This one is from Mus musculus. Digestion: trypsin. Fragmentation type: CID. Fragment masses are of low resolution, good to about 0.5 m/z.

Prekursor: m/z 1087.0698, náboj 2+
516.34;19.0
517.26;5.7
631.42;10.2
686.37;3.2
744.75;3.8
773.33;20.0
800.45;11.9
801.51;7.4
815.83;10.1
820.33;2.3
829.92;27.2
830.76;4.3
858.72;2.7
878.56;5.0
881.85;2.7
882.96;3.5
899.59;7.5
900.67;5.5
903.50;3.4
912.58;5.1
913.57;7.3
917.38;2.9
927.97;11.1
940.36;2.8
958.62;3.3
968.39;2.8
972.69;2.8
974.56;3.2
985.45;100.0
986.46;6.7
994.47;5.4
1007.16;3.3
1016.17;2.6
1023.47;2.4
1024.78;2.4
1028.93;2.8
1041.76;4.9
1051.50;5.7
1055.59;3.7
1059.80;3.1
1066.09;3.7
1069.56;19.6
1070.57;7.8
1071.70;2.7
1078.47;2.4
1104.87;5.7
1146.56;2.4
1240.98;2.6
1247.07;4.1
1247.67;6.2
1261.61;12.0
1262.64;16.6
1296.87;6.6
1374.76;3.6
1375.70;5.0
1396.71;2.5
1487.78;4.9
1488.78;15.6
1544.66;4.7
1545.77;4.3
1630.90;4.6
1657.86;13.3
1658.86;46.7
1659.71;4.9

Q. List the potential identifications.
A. [TMT6plex]-RLWDVSC[Carbamidomethyl]DLLGLPVDW
Estimated confidence: almost certain

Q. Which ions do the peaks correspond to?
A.
y4	516.34
y4 iso1	517.26
b8²⁺	631.42
y6	686.37
b11²⁺	773.33
b4	800.45
b4 iso1	801.51
b12²⁺	829.92
b5	899.59
b5 iso1	900.67
y8	912.58
b14²⁺	927.97
a6	958.62
b15²⁺	985.45
b7	1146.56
b8	1261.61
b9	1374.76
b10	1487.78
y13	1488.78
b11	1544.66
b11 iso1	1545.77
b12	1657.86

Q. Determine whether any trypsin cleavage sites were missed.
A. Uncut after R1; total 1.

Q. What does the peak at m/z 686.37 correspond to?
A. The signal at m/z 686.37 corresponds to y6, namely the last 6 residues (GLPVDW), charge 1+.

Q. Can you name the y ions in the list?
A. y4, y6, y8 and y13.